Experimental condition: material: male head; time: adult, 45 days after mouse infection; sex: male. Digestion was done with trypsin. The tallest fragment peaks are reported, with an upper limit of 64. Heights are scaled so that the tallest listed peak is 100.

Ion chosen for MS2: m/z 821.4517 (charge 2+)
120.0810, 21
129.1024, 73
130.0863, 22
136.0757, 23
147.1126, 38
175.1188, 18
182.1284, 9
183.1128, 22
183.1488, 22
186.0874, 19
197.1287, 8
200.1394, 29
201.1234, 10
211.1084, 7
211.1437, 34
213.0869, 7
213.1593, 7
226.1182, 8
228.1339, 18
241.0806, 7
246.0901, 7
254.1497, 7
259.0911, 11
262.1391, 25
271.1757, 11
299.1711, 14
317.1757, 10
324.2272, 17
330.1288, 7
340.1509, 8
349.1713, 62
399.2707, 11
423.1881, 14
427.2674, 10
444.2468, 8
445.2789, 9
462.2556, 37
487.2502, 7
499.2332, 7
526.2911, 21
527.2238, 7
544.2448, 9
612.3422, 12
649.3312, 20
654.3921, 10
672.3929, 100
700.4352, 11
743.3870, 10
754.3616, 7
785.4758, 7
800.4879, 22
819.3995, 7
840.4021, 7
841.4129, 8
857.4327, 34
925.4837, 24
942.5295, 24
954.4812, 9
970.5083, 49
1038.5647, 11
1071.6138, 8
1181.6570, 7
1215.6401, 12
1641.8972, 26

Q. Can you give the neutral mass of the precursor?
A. The value is 1640.889 Da, the product of (m/z − 1.00728) and 2.

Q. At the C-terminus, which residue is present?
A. Lysine, written K.

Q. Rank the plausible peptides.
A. KAGGLGQMNIPLLSDK - 99%

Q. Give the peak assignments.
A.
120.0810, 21 n/a
129.1024, 73 y1-H2O
130.0863, 22 y1-NH3
136.0757, 23 n/a
147.1126, 38 y1
175.1188, 18 n/a
182.1284, 9 b2-H2O
183.1128, 22 b2-NH3
183.1488, 22 internal IP-CO
186.0874, 19 internal GQ
197.1287, 8 n/a
200.1394, 29 b2
201.1234, 10 internal LS
211.1084, 7 n/a
211.1437, 34 internal IP
213.0869, 7 n/a
213.1593, 7 n/a
226.1182, 8 n/a
228.1339, 18 internal NI
241.0806, 7 n/a
246.0901, 7 internal MN
254.1497, 7 n/a
259.0911, 11 n/a
262.1391, 25 y2
271.1757, 11 n/a
299.1711, 14 internal LGQ
317.1757, 10 n/a
324.2272, 17 internal IPL
330.1288, 7 n/a
340.1509, 8 n/a
349.1713, 62 y3
399.2707, 11 a5
423.1881, 14 n/a
427.2674, 10 b5
444.2468, 8 y4-H2O
445.2789, 9 n/a
462.2556, 37 y4
487.2502, 7 n/a
499.2332, 7 n/a
526.2911, 21 n/a
527.2238, 7 n/a
544.2448, 9 n/a
612.3422, 12 b7
649.3312, 20 n/a
654.3921, 10 n/a
672.3929, 100 y6
700.4352, 11 n/a
743.3870, 10 b8
754.3616, 7 n/a
785.4758, 7 y7
800.4879, 22 n/a
819.3995, 7 n/a
840.4021, 7 b9-NH3
841.4129, 8 n/a
857.4327, 34 b9
925.4837, 24 n/a
942.5295, 24 n/a
954.4812, 9 n/a
970.5083, 49 b10
1038.5647, 11 n/a
1071.6138, 8 n/a
1181.6570, 7 n/a
1215.6401, 12 y11
1641.8972, 26 p